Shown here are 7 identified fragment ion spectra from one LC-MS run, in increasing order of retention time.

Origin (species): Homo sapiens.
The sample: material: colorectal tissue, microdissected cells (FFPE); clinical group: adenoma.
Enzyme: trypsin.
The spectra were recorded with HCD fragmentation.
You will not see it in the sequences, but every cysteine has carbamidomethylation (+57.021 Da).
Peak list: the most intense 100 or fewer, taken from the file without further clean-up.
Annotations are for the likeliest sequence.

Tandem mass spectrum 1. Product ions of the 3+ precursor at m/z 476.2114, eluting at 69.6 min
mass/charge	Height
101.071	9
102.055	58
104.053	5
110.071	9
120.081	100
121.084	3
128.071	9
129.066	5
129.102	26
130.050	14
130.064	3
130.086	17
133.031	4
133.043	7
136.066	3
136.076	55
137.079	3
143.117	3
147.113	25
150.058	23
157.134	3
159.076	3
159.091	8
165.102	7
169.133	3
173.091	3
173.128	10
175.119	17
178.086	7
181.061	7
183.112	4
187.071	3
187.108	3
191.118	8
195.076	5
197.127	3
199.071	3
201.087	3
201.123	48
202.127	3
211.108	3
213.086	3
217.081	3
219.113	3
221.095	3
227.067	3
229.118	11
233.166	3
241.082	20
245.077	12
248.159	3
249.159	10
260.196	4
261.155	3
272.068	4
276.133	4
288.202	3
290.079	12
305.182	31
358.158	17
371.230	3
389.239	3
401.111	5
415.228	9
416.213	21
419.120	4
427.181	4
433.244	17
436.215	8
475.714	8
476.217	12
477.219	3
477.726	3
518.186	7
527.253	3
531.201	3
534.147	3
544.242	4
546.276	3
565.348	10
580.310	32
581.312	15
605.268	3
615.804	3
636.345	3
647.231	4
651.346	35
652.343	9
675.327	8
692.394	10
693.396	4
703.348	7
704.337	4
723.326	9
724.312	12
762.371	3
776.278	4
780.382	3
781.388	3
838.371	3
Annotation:
| m/z | ion |
|---|---|
| 147.113 | y(1) |
| 248.159 | y(2) |
| 305.182 | y(3) |
| 433.244 | y(4) |
| 580.310 | y(5) |
| 651.346 | y(6) |
| 780.382 | y(7) |
| 229.118 | b(2) |
| 358.158 | b(3) |
| 518.186 | b(4) |
| 647.231 | b(5) |
| 776.278 | b(6) |
| 129.102 | y(1)-H2O |
| 130.086 | y(1)-NH3 |
| 415.228 | y(4)-H2O |
| 416.213 | y(4)-NH3 |
| 762.371 | y(7)-H2O |
| 211.108 | b(2)-H2O |
| 201.123 | a(2) |
| 159.076 | int. GT |
| 173.091 | int. EA-CO |
| 191.118 | int. AF-CO |
| 201.087 | int. EA |
| 217.081 | int. DE-CO |
| 219.113 | int. AF |
| 227.067 | int. DE-H2O |
| 245.077 | int. DE |
| 272.068 | int. EC-H2O |
| 276.133 | int. FQ |
| 290.079 | int. EC |
| 401.111 | int. ECE-H2O |
| 419.120 | int. ECE |
| 476.217 | int. EAFQ |
| 534.147 | int. DECE |
| 101.071 | imm(Q) |
| 102.055 | imm(E) |
| 120.081 | imm(F) |
| 133.043 | imm(C(cam)) |
| 121.084 | imm(F) M+1 |
| 202.127 | a(2) M+1 |
| 477.219 | int. EAFQ M+1 |
| 581.312 | y(5) M+1 |
| 781.388 | y(7) M+1 |
Proposed sequence: LDECEEAFQGTK
Reliability: high, 99%

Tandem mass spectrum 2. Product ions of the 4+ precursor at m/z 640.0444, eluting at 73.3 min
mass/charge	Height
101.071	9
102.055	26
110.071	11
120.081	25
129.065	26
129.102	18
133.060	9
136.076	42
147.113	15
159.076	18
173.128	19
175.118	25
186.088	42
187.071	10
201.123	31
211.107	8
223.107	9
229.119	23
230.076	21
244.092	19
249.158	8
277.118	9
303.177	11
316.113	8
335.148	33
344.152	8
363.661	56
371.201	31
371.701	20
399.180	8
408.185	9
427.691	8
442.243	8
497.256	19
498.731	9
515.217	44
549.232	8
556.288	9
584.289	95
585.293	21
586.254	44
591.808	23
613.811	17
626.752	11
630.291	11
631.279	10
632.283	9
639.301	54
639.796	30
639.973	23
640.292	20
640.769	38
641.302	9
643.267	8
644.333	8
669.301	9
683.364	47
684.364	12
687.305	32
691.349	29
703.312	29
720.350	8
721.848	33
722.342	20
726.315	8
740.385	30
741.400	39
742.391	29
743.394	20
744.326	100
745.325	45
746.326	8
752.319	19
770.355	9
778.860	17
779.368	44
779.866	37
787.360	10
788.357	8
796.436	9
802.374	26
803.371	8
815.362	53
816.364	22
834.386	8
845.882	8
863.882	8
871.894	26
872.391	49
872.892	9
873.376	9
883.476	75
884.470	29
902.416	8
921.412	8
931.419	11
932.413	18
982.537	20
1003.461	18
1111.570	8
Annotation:
| m/z | ion |
|---|---|
| 175.118 | y(1) |
| 303.177 | y(2) |
| 497.256 | y(4) |
| 584.289 | y(5) |
| 683.364 | y(6) |
| 796.436 | y(7) |
| 883.476 | y(8) |
| 442.243 | y(8)^2 |
| 982.537 | y(9) |
| 1111.570 | y(10) |
| 556.288 | y(10)^2 |
| 371.201 | y(10)^3 |
| 613.811 | y(11)^2 |
| 721.848 | y(13)^2 |
| 779.368 | y(14)^2 |
| 871.894 | y(16)^2 |
| 515.217 | b(4) |
| 586.254 | b(5) |
| 687.305 | b(6) |
| 344.152 | b(6)^2 |
| 744.326 | b(7) |
| 815.362 | b(8) |
| 408.185 | b(8)^2 |
| 872.391 | b(9) |
| 752.319 | b(22)^3 |
| 770.355 | y(14)-H2O^2 |
| 834.386 | y(15)-H2O^2 |
| 669.301 | b(6)-H2O |
| 335.148 | b(6)-H2O^2 |
| 726.315 | b(7)-H2O |
| 363.661 | b(7)-H2O^2 |
| 399.180 | b(8)-H2O^2 |
| 427.691 | b(9)-H2O^2 |
| 549.232 | b(11)-H2O^2 |
| 129.065 | int. GA |
| 159.076 | int. TG |
| 173.128 | int. SL-CO |
| 186.088 | int. GQ |
| 187.071 | int. DA |
| 201.123 | int. SL |
| 211.107 | int. EV-H2O |
| 229.119 | int. EV |
| 244.092 | int. QD |
| 101.071 | imm(Q) |
| 102.055 | imm(E) |
| 110.071 | imm(H) |
| 585.293 | y(5) M+1 |
| 684.364 | y(6) M+1 |
| 745.325 | b(7) M+1 |
| 746.326 | b(7) M+2 |
| 779.866 | y(14)^2 M+1 |
| 816.364 | b(8) M+1 |
Proposed sequence: RQDDATGAGQDSEN[+0.9840]EVSLVSGHQR
Reliability: high, 99%

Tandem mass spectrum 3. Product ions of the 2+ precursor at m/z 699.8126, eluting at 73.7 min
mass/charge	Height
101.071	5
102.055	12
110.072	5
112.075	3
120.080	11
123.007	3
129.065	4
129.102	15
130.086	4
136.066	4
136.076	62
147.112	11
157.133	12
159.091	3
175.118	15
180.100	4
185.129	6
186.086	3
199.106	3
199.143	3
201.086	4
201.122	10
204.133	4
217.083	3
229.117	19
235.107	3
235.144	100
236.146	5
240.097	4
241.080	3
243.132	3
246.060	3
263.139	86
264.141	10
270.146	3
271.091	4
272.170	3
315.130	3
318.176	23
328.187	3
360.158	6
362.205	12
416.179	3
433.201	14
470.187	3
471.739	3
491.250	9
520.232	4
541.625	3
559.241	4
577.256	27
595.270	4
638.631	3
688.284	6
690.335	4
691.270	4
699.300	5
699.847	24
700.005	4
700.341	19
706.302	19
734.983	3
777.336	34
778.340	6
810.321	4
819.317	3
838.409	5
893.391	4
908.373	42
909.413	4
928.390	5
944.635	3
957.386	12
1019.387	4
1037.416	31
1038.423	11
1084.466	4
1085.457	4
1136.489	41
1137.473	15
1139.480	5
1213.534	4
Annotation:
| m/z | ion |
|---|---|
| 147.112 | y(1) |
| 318.176 | y(3) |
| 433.201 | y(4) |
| 520.232 | y(5) |
| 577.256 | y(6) |
| 706.302 | y(7) |
| 777.336 | y(8) |
| 908.373 | y(9) |
| 1037.416 | y(10) |
| 1136.489 | y(11) |
| 263.139 | b(2) |
| 362.205 | b(3) |
| 491.250 | b(4) |
| 129.102 | y(1)-H2O |
| 130.086 | y(1)-NH3 |
| 416.179 | y(4)-NH3 |
| 559.241 | y(6)-H2O |
| 688.284 | y(7)-H2O |
| 235.144 | a(2) |
| 199.143 | int. VV |
| 201.086 | int. AE |
| 201.122 | int. VE-CO |
| 229.117 | int. VE |
| 328.187 | int. VVE |
| 360.158 | int. VEM |
| 102.055 | imm(E) |
| 136.076 | imm(Y) |
| 236.146 | a(2) M+1 |
| 264.141 | b(2) M+1 |
| 778.340 | y(8) M+1 |
| 1038.423 | y(10) M+1 |
Proposed sequence: YVVEMAEGSN[+0.9840]GNK
Reliability: high, 98%

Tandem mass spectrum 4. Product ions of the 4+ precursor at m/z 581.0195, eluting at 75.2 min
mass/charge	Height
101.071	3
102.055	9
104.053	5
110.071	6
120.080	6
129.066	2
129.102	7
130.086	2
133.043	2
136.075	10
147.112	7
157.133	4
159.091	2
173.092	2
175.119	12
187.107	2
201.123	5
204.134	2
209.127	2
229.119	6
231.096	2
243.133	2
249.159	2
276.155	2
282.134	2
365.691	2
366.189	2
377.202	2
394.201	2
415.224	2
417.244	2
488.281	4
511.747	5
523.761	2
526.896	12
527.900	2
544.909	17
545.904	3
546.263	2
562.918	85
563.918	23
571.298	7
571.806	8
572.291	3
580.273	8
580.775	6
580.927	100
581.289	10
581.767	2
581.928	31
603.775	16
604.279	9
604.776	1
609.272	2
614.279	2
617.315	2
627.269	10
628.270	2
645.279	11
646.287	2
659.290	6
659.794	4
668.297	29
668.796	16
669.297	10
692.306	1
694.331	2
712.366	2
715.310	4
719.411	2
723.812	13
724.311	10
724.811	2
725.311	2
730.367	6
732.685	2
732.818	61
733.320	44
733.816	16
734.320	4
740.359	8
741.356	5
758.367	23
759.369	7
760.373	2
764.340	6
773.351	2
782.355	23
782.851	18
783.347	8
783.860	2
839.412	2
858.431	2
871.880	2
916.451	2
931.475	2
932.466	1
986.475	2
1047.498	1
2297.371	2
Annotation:
| m/z | ion |
|---|---|
| 175.119 | y(1) |
| 932.466 | y(7) |
| 523.761 | y(8)^2 |
| 603.775 | y(9)^2 |
| 668.297 | y(10)^2 |
| 732.818 | y(11)^2 |
| 782.355 | y(12)^2 |
| 645.279 | b(5) |
| 758.367 | b(6) |
| 986.475 | b(8) |
| 773.351 | b(12)^2 |
| 659.290 | y(10)-H2O^2 |
| 723.812 | y(11)-H2O^2 |
| 627.269 | b(5)-H2O |
| 740.359 | b(6)-H2O |
| 764.340 | b(12)-H2O^2 |
| 102.055 | a(1) |
| 231.096 | a(2) |
| 730.367 | a(6) |
| 201.123 | int. VE-CO |
| 229.119 | int. VE |
| 101.071 | imm(Q) |
| 133.043 | imm(C(cam)) |
| 604.279 | y(9)^2 M+1 |
| 604.776 | y(9)^2 M+2 |
| 628.270 | b(5)-H2O M+1 |
| 646.287 | b(5) M+1 |
| 659.794 | y(10)-H2O^2 M+1 |
| 668.796 | y(10)^2 M+1 |
| 669.297 | y(10)^2 M+2 |
| 724.311 | y(11)-H2O^2 M+1 |
| 724.811 | y(11)-H2O^2 M+2 |
| 725.311 | y(11)-H2O^2 M+3 |
| 733.320 | y(11)^2 M+1 |
| 733.816 | y(11)^2 M+2 |
| 734.320 | y(11)^2 M+3 |
| 741.356 | b(6)-H2O M+1 |
| 759.369 | b(6) M+1 |
| 760.373 | b(6) M+2 |
| 782.851 | y(12)^2 M+1 |
| 783.347 | y(12)^2 M+2 |
Proposed sequence: EERETLVEECNRAECIQR
Reliability: high, 99%

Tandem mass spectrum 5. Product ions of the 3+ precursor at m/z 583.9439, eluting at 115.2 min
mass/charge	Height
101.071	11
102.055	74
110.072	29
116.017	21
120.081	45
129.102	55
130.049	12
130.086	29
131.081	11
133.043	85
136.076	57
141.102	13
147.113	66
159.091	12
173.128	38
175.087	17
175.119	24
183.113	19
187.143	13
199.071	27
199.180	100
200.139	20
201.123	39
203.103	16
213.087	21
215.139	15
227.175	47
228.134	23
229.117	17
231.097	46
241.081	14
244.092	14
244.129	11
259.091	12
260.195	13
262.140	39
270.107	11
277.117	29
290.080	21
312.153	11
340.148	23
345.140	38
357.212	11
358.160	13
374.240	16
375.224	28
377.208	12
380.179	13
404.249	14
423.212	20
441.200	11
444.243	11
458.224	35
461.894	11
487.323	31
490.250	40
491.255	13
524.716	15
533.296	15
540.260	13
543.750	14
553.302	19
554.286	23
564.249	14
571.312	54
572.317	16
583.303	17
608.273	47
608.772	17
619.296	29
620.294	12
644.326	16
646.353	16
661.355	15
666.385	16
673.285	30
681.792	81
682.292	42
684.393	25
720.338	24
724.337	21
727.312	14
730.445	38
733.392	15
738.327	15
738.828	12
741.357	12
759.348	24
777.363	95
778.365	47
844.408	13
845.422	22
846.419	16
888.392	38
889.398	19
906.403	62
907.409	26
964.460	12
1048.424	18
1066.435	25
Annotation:
| m/z | ion |
|---|---|
| 147.113 | y(1) |
| 262.140 | y(2) |
| 375.224 | y(3) |
| 490.250 | y(4) |
| 619.296 | y(5) |
| 720.338 | y(6) |
| 777.363 | y(7) |
| 906.403 | y(8) |
| 1066.435 | y(9) |
| 227.175 | b(2) |
| 571.312 | b(5) |
| 684.393 | b(6) |
| 129.102 | y(1)-H2O |
| 130.086 | y(1)-NH3 |
| 244.129 | y(2)-H2O |
| 357.212 | y(3)-H2O |
| 759.348 | y(7)-H2O |
| 380.179 | y(7)-H2O^2 |
| 888.392 | y(8)-H2O |
| 1048.424 | y(9)-H2O |
| 524.716 | y(9)-H2O^2 |
| 553.302 | b(5)-H2O |
| 554.286 | b(5)-NH3 |
| 666.385 | b(6)-H2O |
| 199.180 | a(2) |
| 340.148 | int. EDL-H2O |
| 345.140 | int. TEN |
| 358.160 | int. EDL |
| 458.224 | int. LTEN |
| 102.055 | imm(E) |
| 133.043 | imm(C(cam)) |
| 491.255 | y(4) M+1 |
| 572.317 | b(5) M+1 |
| 620.294 | y(5) M+1 |
| 778.365 | y(7) M+1 |
| 889.398 | y(8)-H2O M+1 |
| 907.409 | y(8) M+1 |
Proposed sequence: ILTENLCEGTEDLDK
Reliability: high, 99%

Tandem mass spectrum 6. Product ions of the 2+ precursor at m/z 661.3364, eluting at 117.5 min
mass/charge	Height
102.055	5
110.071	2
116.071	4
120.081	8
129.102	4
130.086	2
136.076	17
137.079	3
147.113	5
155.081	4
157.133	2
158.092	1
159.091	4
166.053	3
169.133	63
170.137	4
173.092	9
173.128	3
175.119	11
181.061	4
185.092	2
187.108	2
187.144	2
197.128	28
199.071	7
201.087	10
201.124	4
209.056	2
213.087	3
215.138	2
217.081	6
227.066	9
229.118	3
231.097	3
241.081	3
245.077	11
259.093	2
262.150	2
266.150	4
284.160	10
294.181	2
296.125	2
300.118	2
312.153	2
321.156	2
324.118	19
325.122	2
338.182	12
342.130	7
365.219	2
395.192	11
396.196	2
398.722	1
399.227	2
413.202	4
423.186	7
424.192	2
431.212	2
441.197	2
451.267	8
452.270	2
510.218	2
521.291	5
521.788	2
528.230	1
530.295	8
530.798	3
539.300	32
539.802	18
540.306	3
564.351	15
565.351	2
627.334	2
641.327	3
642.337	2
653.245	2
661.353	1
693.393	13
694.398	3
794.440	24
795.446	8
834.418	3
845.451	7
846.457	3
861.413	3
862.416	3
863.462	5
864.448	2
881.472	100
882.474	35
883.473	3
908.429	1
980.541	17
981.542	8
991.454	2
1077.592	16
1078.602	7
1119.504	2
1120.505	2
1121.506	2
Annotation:
| m/z | ion |
|---|---|
| 175.119 | y(1) |
| 338.182 | y(2) |
| 451.267 | y(3) |
| 564.351 | y(4) |
| 693.393 | y(5) |
| 794.440 | y(6) |
| 881.472 | y(7) |
| 980.541 | y(8) |
| 1077.592 | y(9) |
| 539.300 | y(9)^2 |
| 245.077 | b(2) |
| 342.130 | b(3) |
| 441.197 | b(4) |
| 528.230 | b(5) |
| 158.092 | y(1)-NH3 |
| 321.156 | y(2)-NH3 |
| 863.462 | y(7)-H2O |
| 864.448 | y(7)-NH3 |
| 530.295 | y(9)-H2O^2 |
| 227.066 | b(2)-H2O |
| 324.118 | b(3)-H2O |
| 423.186 | b(4)-H2O |
| 510.218 | b(5)-H2O |
| 102.055 | a(1) |
| 217.081 | a(2) |
| 413.202 | a(4) |
| 169.133 | int. PV-CO |
| 185.092 | int. DP-CO |
| 187.108 | int. VS |
| 197.128 | int. PV |
| 213.087 | int. DP |
| 231.097 | int. TE |
| 266.150 | int. PVS-H2O |
| 284.160 | int. PVS |
| 312.153 | int. DPV |
| 431.212 | int. STEL |
| 627.334 | int. PVSTEL |
| 136.076 | imm(Y) |
| 137.079 | imm(Y) M+1 |
| 170.137 | int. PV-CO M+1 |
| 325.122 | b(3)-H2O M+1 |
| 424.192 | b(4)-H2O M+1 |
| 452.270 | y(3) M+1 |
| 530.798 | y(9)-H2O^2 M+1 |
| 539.802 | y(9)^2 M+1 |
| 540.306 | y(9)^2 M+2 |
| 565.351 | y(4) M+1 |
| 694.398 | y(5) M+1 |
| 795.446 | y(6) M+1 |
| 882.474 | y(7) M+1 |
| 883.473 | y(7) M+2 |
| 981.542 | y(8) M+1 |
| 1078.602 | y(9) M+1 |
Proposed sequence: EDPVSTELIYR
Reliability: high, 99%

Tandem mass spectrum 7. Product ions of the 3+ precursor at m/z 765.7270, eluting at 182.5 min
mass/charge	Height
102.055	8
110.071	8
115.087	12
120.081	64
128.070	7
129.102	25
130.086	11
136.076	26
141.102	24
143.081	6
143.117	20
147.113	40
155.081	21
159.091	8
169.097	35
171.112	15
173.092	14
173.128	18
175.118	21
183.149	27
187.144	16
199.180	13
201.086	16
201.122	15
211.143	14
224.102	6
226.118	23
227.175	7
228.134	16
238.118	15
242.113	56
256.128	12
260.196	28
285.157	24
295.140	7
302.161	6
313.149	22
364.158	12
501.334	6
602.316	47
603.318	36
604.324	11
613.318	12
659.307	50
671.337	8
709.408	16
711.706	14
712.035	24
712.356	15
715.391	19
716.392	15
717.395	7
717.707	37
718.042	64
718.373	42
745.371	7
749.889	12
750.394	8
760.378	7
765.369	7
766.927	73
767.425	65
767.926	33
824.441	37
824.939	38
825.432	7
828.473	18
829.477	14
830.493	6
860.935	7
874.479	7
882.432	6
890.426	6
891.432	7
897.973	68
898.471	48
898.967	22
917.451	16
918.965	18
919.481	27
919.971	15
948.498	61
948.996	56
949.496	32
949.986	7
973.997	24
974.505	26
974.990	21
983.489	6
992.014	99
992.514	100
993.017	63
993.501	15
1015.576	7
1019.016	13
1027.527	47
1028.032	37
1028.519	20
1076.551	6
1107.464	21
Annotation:
| m/z | ion |
|---|---|
| 147.113 | y(1) |
| 260.196 | y(2) |
| 187.144 | y(3)^2 |
| 501.334 | y(5) |
| 1015.576 | y(10) |
| 709.408 | y(13)^2 |
| 824.441 | y(15)^2 |
| 897.973 | y(16)^2 |
| 948.498 | y(17)^2 |
| 992.014 | y(18)^2 |
| 1027.527 | y(19)^2 |
| 717.707 | y(20)^3 |
| 242.113 | b(3) |
| 313.149 | b(4) |
| 129.102 | y(1)-H2O |
| 130.086 | y(1)-NH3 |
| 983.489 | y(18)-NH3^2 |
| 1019.016 | y(19)-NH3^2 |
| 224.102 | b(3)-H2O |
| 295.140 | b(4)-H2O |
| 285.157 | a(4) |
| 226.118 | int. GPA |
| 238.118 | int. PAS-H2O |
| 256.128 | int. PAS |
| 102.055 | imm(E) |
| 120.081 | imm(F) |
| 718.042 | y(20)^3 M+1 |
| 718.373 | y(20)^3 M+2 |
| 824.939 | y(15)^2 M+1 |
| 898.471 | y(16)^2 M+1 |
| 898.967 | y(16)^2 M+2 |
| 948.996 | y(17)^2 M+1 |
| 949.496 | y(17)^2 M+2 |
| 992.514 | y(18)^2 M+1 |
| 993.017 | y(18)^2 M+2 |
| 1028.032 | y(19)^2 M+1 |
Proposed sequence: SGPASTFN[+0.9840]DRVFASELNAGIIK
Reliability: high, 99%